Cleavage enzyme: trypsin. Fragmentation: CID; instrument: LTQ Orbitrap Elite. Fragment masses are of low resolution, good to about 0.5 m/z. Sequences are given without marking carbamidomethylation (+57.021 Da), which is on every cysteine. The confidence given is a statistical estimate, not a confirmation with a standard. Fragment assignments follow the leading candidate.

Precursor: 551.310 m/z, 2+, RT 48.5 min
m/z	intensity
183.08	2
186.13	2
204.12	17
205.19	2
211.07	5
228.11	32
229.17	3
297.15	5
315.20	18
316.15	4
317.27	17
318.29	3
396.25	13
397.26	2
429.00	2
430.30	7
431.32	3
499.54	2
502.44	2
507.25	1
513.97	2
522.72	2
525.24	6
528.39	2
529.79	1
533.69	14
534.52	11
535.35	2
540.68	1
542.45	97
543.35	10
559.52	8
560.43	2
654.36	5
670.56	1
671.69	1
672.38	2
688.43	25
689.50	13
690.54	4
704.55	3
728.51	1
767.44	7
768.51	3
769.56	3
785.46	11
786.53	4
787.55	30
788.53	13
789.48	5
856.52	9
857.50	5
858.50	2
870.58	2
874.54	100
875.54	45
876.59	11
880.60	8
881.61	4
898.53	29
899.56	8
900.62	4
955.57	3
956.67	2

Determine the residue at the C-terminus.
That is lysine (K).

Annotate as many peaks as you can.
874.54 y8; 542.45 parent-H2O++; 875.54 y8 M+1; 228.11 b2; 787.55 y7; 898.53 b8; 688.43 y6; 315.20 b3; 204.12 y2; 317.27 y3; 788.53 y7 M+1; 689.50 y6 M+1; 396.25 b4-H2O; 785.46 b7; 856.52 y8-H2O; 880.60 b8-H2O; 899.56 b8 M+1; 559.52 y5; 430.30 y4; 767.44 b7-H2O; 525.24 b5-H2O; 297.15 b3-H2O; 654.36 b6-H2O; 211.07 b2-NH3; 786.53 b7 M+1; 955.57 b9; 431.32 y4 M+1; 560.43 y5 M+1; 956.67 b9 M+1; 672.38 b6

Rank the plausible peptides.
GK[Acetyl]SVEEILGK
Probability: 0.99